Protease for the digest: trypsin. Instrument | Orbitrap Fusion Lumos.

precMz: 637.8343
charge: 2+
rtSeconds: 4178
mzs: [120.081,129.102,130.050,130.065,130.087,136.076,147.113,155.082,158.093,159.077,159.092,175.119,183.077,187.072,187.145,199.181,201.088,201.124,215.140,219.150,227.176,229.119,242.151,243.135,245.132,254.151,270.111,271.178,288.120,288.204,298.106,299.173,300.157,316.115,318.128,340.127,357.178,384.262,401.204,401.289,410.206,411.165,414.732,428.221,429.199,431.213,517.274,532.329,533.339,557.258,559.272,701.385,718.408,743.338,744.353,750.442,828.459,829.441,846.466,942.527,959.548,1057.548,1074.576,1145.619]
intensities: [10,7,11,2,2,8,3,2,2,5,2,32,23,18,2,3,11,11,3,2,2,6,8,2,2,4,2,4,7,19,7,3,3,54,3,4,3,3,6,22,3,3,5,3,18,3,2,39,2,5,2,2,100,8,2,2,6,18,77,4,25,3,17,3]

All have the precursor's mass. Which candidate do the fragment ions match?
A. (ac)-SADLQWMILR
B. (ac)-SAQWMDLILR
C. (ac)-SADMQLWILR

(ac)-SADLQWMILR, option A. Number of matched b and y ions: 15 for A, 7 for B and 9 for C.

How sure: high
Explained peaks: b1 at 130.050 | y1-17 at 158.093 | internal AD-28 at 159.077 | imm W at 159.092 | y1 at 175.119 | b2-18 at 183.077 | internal AD at 187.072 | internal IL-28 at 199.181 | b2 at 201.088 | internal DL-28 at 201.124 | internal IL at 227.176 | internal DL at 229.119 | internal LQ at 242.151 | internal MI at 245.132 | y2-17 at 271.178 | a3 at 288.120 | y2 at 288.204 | b3-18 at 298.106 | internal ADL at 300.157 | b3 at 316.115 | internal WM at 318.128 | internal DLQ at 357.178 | y3-17 at 384.262 | a4 at 401.204 | y3 at 401.289 | b4 at 429.199 | internal WMI at 431.213 | y4 at 532.329 | b5 at 557.258 | internal LQWM at 559.272 | y5-17 at 701.385 | y5 at 718.408 | b6 at 743.338 | y6-17 at 829.441 | y6 at 846.466 | y7-17 at 942.527 | y7 at 959.548 | y8-17 at 1057.548 | y8 at 1074.576 | y9 at 1145.619